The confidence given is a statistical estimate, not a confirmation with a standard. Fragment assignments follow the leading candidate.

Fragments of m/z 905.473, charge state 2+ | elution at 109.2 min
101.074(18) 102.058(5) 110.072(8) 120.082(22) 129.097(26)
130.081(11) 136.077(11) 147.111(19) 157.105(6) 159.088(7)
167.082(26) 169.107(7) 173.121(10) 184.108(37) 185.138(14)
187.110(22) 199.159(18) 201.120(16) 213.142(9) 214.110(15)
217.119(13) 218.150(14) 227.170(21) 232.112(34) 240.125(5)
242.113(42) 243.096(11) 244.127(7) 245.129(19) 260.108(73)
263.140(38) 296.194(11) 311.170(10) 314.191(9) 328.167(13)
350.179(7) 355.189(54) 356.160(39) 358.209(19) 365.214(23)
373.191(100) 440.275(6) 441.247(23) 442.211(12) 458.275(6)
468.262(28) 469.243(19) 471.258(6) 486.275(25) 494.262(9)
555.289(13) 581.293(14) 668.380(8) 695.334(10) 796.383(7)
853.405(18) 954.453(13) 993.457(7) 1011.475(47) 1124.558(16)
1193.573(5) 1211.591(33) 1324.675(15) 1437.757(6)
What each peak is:
y1+ +K 147.111
y2+ +A 218.150
y3+ +F 365.214
y4+ +E 494.262
y5+ +S 581.293
y6+ +N 695.334
y7+ +T 796.383
y8+ +G 853.405
y9+ +T 954.453
y10+ +G 1011.475
y11+ +L 1124.558
y12+ +S 1211.591
y13+ +L 1324.675
y14+ +L 1437.757
b2+ +QM 260.108
b3+ +L 373.191
b4+ +L 486.275
y10-H2O+ 993.457
y12-H2O+ 1193.573
b3-NH3+ 356.160
b4-H2O+ 468.262
b4-NH3+ 469.243
b6-H2O+ 668.380
a2+ 232.112
imm F 120.082
Top hit: QMLLLSLGTGTNSEFAK [99%]
Elemental formula: C79H132N20O26S
Theoretical neutral mass: 1808.9342 Da
Share of listed intensity explained: 50%
Protein's organism: Solanum tuberosum
Observed mass: 1808.931 Da
Order taken from the database: Q1-M2

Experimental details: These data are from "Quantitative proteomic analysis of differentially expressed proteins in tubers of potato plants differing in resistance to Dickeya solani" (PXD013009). The origin of the sample is Solanum tuberosum. Experimental condition: material: tuber tissue. Protease: trypsin. Run on Q Exactive.